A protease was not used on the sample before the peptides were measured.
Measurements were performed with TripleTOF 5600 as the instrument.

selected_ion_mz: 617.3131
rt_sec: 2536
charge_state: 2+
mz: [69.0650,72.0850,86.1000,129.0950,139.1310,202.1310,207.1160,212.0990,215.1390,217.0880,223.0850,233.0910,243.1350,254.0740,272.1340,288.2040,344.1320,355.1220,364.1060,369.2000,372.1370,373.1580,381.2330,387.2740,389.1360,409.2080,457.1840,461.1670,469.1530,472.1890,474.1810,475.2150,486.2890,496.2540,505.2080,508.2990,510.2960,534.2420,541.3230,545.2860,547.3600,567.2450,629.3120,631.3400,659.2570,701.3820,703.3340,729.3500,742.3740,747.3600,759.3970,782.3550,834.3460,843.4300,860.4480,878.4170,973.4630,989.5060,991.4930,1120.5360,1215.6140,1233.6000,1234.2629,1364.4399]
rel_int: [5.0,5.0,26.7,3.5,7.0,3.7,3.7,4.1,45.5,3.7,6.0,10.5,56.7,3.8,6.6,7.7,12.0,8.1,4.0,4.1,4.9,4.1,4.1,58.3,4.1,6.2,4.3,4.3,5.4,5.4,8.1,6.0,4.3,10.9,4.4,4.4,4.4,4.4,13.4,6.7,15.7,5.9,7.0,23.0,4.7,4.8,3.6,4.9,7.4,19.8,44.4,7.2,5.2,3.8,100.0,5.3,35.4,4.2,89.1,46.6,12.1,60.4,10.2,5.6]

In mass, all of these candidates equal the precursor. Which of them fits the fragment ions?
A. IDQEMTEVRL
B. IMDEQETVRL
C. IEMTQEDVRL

IEMTQEDVRL, choice C. Count of matched b and y ions: 3 for A, 4 for B and 10 for C.

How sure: confident, 99%
Fragment annotation: 215.14 -> a2, 243.14 -> b2, 288.20 -> y2, 387.27 -> y3, 475.22 -> b4, 496.25 -> y8^2, 631.34 -> y5, 742.37 -> y6-NH3, 759.40 -> y6, 843.43 -> y7-NH3, 860.45 -> y7, 973.46 -> y8-H2O, 991.49 -> y8, 1120.54 -> y9